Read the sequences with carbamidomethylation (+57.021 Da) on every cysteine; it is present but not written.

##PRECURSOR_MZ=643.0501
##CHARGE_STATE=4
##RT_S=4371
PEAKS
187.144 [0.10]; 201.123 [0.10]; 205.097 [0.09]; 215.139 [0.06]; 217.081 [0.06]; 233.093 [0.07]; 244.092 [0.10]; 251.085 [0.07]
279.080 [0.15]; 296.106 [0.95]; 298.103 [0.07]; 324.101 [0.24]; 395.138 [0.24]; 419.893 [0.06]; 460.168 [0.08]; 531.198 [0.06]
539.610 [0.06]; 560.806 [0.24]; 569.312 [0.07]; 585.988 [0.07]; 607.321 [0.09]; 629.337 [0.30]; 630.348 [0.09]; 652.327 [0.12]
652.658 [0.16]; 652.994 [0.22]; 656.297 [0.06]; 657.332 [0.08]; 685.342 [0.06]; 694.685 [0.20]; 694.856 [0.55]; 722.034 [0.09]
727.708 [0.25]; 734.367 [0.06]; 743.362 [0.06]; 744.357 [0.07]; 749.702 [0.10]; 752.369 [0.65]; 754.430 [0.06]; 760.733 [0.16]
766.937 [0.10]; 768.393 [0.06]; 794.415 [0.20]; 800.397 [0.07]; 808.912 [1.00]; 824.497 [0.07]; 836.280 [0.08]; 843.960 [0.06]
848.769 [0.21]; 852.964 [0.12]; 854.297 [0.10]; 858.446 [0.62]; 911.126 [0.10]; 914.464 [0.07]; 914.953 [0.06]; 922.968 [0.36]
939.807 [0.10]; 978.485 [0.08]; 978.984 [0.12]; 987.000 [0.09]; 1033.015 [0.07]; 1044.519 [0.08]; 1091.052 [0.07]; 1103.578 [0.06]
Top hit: CYASDQEVLDMHGFLRQALCR
Estimated probability: 0.99
Molecular formula: C108H169N33O34S3
Calculated monoisotopic mass: 2568.1672 Da
Precursor mass error: +1.6 ppm
Share of listed intensity explained: 60%
Protein: Protein PML (PML, P29590)
Residues: 338-358
Ions assigned: {"y9(2+)": 560.806, "y10(2+) +H": 629.337, "y10(3+)": 419.893, "y11(2+) +M": 694.856, "y12(2+) +D": 752.369, "y13(2+) +L": 808.912, "y13(3+)": 539.610, "y14(2+) +V": 858.446, "y15(2+) +E": 922.968, "y16(2+) +Q": 987.000, "y17(2+) +D": 1044.519, "b2 +CY": 324.101, "b3 +A": 395.138, "b7": 854.297, "y9-NH3": 1103.578, "y12-H2O(2+)": 743.362, "y13-NH3(2+)": 800.397, "y16-NH3(2+)": 978.485, "a2": 296.106, "GF internal": 205.097, "DQ internal": 244.092, "SDQE internal": 460.168, "y16-NH3(2+)+i": 978.984}

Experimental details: Derived from Homo sapiens. Recorded for this sample: strain: U2OS; treatment: hydroxyurea; time: 24 h; extract: His10-SUMO-2 conjugate purification (denaturing). Enzymatic digestion was performed using trypsin. The fragmentation method was HCD.